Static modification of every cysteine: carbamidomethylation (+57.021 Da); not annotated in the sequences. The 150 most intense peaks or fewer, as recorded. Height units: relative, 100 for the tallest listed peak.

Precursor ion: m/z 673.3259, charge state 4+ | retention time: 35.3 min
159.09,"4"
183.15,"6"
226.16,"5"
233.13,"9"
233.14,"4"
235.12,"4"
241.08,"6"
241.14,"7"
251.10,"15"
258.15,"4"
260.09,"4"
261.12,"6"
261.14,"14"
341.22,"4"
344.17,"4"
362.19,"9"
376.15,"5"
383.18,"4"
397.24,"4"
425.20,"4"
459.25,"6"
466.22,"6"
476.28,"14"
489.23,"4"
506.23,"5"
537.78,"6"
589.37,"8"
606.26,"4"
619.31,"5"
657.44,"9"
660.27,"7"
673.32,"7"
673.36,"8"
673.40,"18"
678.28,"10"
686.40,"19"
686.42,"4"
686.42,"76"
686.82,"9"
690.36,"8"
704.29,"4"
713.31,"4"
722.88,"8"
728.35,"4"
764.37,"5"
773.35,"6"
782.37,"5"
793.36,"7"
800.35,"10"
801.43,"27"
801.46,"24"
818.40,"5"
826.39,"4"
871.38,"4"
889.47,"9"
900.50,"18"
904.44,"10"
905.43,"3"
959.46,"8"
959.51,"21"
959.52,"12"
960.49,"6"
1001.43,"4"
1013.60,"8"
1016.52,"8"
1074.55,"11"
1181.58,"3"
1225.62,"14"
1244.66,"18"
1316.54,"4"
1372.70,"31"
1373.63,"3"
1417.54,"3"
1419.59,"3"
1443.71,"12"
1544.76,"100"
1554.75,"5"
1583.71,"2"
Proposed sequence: M[+15.9949]LTGSGDPKEEEEEELVDPLTTVR
Assignment confidence: good, 90%
Mods: oxidation on M1
Molecular formula: C112H184N28O46S
Monoisotopic mass: 2689.2640 Da
Error: +3.9 ppm
Share of listed intensity explained: 15%
Cleavages seen: 9 of 23
Organism: Mus musculus
Peak assignments: 233.13 = a2; 344.17 = b3-H2O; 459.25 = y4-NH3; 476.28 = y4; 506.23 = b5; 589.37 = y5; 660.27 = b7-H2O; 678.28 = b7; 686.42 = y6; 801.46 = y7; 900.50 = y8; 1013.60 = y9; 1419.59 = b13

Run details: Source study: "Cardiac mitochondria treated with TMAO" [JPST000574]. The specimen is from Mus musculus. Sample details: run type: fraction series; material: cardiac mitochondria; extract: SDS-PAGE in-gel tryptic digest. Cleaved with trypsin. These spectra were measured on TripleTOF 5600.